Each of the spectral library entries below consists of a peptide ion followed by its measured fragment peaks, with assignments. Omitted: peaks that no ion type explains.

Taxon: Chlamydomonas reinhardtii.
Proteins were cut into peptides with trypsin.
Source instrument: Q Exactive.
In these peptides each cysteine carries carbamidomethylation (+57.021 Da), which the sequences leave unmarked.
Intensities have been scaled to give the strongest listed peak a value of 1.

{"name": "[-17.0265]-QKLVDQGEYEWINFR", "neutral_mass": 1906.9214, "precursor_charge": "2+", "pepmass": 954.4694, "mz_array": [353.2210,436.2350,452.2930,549.3030,567.3180,735.3920,834.9040,863.4340,881.4390,945.4800,945.9400,1173.5450,1454.7030,1456.6460,1907.9330], "intensity_array": [0.03,0.14,0.04,0.07,0.11,0.06,0.04,0.04,0.02,0.02,0.03,0.02,0.02,0.04,1.00], "assignment": ["b3","y3","b4","b5-H2O","b5","y5","y13 2+","b8-H2O","b8","p-H2O 2+","p-NH3 2+","b10","b12-H2O","y11","p"]}
Estimated probability: 0.99